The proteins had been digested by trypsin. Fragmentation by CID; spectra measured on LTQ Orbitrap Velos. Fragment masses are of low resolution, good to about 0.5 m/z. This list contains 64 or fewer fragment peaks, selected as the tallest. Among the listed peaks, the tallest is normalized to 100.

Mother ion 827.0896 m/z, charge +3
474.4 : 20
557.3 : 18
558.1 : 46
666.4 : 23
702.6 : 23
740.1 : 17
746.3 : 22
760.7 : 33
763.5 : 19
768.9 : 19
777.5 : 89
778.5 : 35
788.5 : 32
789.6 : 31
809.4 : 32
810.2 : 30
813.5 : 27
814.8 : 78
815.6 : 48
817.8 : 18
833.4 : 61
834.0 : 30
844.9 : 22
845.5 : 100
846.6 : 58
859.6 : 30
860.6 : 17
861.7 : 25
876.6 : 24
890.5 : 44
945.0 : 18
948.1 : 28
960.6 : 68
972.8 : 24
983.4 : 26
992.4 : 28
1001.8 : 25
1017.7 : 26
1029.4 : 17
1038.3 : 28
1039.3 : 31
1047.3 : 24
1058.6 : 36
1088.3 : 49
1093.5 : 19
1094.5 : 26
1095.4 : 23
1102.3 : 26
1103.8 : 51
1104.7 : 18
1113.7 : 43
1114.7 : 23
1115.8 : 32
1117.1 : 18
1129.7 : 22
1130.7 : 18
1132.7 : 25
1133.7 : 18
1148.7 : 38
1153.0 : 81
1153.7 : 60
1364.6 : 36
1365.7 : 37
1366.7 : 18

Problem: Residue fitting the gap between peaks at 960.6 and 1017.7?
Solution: The step is 57.1; glycine (G) has residue mass 57.0 and matches it.

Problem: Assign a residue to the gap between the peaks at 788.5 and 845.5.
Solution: Gap: 57.0 | Match: glycine (G) | Residue mass: 57.0

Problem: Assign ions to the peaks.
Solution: 474.4 is y4, 788.5 is y7 +DAQ, 845.5 is y8 +G, 1058.6 is y11 +GGV, 1129.7 is y12 +A, 666.4 is y14(2+) +TT, 760.7 is y16(2+) +GM, 1102.3 is y22(2+), 960.6 is b8, 1017.7 is b9 +G, 1148.7 is b10 +M, 740.1 is b14(2+), 1047.3 is b21(2+), 1103.8 is b22(2+) +L, 1153.0 is b23(2+) +V, 702.6 is b13-18(2+), 1038.3 is y21(2+) or b21-18(2+), 1130.7 is y12 M+1

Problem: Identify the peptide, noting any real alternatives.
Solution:
* IYQIDDLVGMTTAGGVGDAQSLVR (99%)